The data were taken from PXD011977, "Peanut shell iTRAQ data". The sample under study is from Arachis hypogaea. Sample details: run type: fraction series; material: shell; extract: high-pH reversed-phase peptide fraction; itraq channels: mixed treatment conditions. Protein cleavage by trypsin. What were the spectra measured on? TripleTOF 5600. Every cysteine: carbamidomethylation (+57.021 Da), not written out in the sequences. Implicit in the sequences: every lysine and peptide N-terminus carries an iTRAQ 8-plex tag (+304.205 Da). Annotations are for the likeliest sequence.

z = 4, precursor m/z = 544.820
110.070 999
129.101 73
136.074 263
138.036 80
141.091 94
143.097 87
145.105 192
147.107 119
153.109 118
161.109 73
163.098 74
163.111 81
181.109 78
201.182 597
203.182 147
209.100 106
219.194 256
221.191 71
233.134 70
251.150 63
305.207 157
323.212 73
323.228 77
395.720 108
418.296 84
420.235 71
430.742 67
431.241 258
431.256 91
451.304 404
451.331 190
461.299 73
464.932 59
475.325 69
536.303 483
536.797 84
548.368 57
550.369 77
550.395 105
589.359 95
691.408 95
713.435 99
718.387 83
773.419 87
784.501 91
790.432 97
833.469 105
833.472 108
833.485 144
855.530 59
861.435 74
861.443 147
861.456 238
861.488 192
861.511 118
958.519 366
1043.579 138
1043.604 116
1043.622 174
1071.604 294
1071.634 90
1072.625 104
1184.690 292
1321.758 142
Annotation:
550.395: y2
784.501: y4
855.530: y5
790.432: b4
395.720: b4^2
861.488: b5
431.241: b5^2
958.519: b6
1071.604: b7
536.303: b7^2
1184.690: b8
1321.758: b9
464.932: b10^3
773.419: b4-NH3
691.408: a3
833.472: a5
251.150: internal-IH
110.070: immonium H
136.074: immonium Y
Proposed peptide: REEAAPLIHAAYVK 99%
Modified residues: only the fixed ones; Calculated mass: 2175.2625 Da; Bonds covered: 8 of 13; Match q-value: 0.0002; Source protein: Eukaryotic translation initiation factor 3 subunit A (Ahy_B06g081995, A0A444YMJ1); Protein positions: 697-710; Residues the ladder does not order: R1-A4, A11-Y12, V13-K14